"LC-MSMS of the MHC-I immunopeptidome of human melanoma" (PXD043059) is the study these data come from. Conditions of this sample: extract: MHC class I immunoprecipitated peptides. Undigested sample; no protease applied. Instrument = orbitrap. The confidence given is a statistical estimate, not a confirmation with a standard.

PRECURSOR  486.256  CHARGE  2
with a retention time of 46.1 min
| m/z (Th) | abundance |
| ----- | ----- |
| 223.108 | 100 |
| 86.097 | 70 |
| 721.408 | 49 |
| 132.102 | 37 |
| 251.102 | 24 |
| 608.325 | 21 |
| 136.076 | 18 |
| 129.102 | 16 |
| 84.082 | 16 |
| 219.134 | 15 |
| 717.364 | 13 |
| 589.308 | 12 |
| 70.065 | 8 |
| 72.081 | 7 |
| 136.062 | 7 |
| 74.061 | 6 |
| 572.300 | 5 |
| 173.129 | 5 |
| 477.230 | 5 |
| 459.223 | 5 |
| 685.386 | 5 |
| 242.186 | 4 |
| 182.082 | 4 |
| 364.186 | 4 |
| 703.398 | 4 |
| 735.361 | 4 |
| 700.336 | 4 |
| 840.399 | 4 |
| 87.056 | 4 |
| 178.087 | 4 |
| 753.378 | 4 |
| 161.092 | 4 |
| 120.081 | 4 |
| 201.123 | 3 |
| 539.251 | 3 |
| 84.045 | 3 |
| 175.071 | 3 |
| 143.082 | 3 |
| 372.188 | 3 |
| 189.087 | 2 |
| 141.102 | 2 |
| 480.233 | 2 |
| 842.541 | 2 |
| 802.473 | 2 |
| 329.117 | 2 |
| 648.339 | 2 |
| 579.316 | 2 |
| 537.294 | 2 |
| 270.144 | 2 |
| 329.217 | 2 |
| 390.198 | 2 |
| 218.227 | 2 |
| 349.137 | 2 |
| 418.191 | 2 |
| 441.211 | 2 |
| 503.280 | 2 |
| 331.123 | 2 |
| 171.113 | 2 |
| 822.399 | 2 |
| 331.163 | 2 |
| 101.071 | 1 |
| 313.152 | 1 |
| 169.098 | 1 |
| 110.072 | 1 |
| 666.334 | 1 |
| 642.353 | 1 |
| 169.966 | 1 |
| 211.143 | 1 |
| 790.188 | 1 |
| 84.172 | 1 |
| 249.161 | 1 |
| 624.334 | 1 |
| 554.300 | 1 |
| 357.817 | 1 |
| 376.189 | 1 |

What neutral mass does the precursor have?
(m/z − 1.00728) × 2 = 970.497 Da.

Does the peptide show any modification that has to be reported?
Modifications to report: none.

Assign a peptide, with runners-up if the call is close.
SYIKSSSSL (prob. 0.99)

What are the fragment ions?
y1+: 132.102
y2+: 219.134
y5+: 480.233
y6+: 608.325
y7+: 721.408
b2+: 251.102
b3+: 364.186
b5+: 579.316
b7+: 753.378
y2-H2O+: 201.123
y7-H2O+: 703.398
b6-H2O+: 648.339
b7-H2O+: 735.361
b8-H2O+: 822.399
a2+: 223.108
internal-SS: 175.071
internal-IK: 242.186
internal-IKS: 329.217
internal-SSSS: 349.137
internal-KSSS: 390.198
imm. K-NH3: 84.082
imm. L/I: 86.097
imm. Y: 136.076

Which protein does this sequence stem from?
Cell division cycle-associated protein 2 (CDCA2, Q69YH5), residues 661 to 669.